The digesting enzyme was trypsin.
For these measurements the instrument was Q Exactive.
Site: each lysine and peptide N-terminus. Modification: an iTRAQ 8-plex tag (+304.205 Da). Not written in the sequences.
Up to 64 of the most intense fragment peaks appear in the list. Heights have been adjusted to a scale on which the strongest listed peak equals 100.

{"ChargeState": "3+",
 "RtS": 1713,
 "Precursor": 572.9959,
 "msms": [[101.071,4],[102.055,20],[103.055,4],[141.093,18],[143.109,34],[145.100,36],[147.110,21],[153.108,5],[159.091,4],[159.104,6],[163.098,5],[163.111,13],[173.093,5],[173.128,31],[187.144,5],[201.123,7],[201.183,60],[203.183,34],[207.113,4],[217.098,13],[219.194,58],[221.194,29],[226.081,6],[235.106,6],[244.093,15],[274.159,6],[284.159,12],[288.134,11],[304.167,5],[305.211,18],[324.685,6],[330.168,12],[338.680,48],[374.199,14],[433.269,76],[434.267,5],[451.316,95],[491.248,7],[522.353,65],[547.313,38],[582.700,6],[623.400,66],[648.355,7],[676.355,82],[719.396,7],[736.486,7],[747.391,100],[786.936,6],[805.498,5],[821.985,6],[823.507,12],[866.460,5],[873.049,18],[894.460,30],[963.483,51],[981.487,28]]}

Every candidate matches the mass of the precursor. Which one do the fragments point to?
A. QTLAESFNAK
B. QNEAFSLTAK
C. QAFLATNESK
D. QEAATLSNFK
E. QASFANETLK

Choose B, QNEAFSLTAK. How many b and y ions does each candidate match? 3 for A, 11 for B, 2 for C, 2 for D and 2 for E.

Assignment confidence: near certain
Assignments:
- 747.39: b4
- 451.32: y1
- 676.36: b3
- 433.27: b1
- 623.40: y3
- 522.35: y2
- 963.48: b6-H2O
- 547.31: b2
- 173.13: internal-SL-CO
- 894.46: b5
- 981.49: b6
- 102.06: imm. E
- 305.21: whole tag
- 244.09: internal-NE
- 217.10: internal-FS-H2O
- 823.51: y5
- 201.12: internal-SL
- 719.40: a4
- 648.36: a3
- 736.49: y4
- 235.11: internal-FS
- 226.08: internal-NE-H2O
- 173.09: internal-TA
- 866.46: a5
- 805.50: y5-H2O
- 207.11: internal-FS-CO
- 101.07: imm. Q